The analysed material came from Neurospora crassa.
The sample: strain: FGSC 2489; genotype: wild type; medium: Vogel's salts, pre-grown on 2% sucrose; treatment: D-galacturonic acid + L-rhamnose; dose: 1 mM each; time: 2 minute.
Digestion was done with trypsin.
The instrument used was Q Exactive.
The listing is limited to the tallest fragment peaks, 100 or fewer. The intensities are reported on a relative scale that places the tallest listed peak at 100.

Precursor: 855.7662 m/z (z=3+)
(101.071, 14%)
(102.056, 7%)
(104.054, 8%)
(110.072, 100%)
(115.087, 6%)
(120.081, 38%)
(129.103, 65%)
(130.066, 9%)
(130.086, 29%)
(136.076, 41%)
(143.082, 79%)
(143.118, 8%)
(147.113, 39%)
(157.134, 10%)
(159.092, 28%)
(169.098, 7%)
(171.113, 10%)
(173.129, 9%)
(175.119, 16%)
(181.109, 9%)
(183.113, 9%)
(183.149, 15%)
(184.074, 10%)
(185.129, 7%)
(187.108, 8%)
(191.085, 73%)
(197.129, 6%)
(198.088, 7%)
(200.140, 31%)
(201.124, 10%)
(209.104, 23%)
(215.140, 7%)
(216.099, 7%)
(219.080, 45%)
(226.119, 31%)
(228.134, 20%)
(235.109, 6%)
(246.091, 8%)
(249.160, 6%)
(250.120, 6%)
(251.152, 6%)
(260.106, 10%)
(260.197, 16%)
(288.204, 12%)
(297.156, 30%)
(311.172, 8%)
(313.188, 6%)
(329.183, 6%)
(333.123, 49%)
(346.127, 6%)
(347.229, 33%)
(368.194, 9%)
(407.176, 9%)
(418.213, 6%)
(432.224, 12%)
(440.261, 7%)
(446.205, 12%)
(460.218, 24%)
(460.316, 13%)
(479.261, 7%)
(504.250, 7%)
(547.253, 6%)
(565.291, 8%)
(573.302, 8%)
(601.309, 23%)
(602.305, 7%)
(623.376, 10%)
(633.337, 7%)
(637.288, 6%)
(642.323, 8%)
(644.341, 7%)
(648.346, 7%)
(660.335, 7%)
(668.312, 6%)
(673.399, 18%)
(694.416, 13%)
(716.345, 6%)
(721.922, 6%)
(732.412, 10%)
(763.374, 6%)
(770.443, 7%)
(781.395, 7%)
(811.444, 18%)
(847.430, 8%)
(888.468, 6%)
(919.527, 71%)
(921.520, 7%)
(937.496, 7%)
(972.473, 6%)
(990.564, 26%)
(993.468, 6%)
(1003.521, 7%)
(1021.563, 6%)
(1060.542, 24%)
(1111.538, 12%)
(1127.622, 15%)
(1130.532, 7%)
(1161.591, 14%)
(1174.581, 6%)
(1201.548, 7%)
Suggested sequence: SMNLTEDKYGWLHAPQAYISLK (99%)
Chemical formula: C117H177N29O34S
Theoretical neutral mass: 2564.2733 Da
Precursor mass error: +1.3 ppm
Matched intensity: 64%
Bonds covered: 14 of 21
Source protein: 1,4-alpha-glucan-branching enzyme (NCU05429, V5IQZ6)
Protein positions: 588-609
Organism: Neurospora crassa
Order not shown by the fragments: S1-M2, E6-K8, Y9-L12, P15-Q16
Marked peaks: 101.071 imm(Q), 102.056 imm(E), 104.054 imm(M), 110.072 imm(H), 129.103 y1-H2O+, 130.086 y1-NH3+, 136.076 imm(Y), 147.113 y1+, 159.092 imm(W), 169.098 int AP, 173.129 int IS-CO, 181.109 int HA-CO, 183.113 int IS-H2O, 191.085 a2+, 197.129 int LT-H2O, 200.140 int NL-CO, 201.124 int IS, 209.104 int HA, 215.140 int LT, 219.080 b2+, 226.119 int PQ, 228.134 int NL, 235.109 int AY, 246.091 int MN, 251.152 int LH, 260.197 y2+, 297.156 int APQ, 311.172 int NLT-H2O, 329.183 int NLT, 333.123 b3+, 346.127 int TED, 347.229 y3+, 368.194 int APQA, 418.213 a4+, 446.205 b4+, 460.218 b8++, 460.316 y4+, 547.253 b5+, 573.302 int PQAYI, 623.376 y5+, 660.335 int PQAYIS, 694.416 y6+, 919.527 y8+, 990.564 y9+, 1060.542 y18++, 1127.622 y10+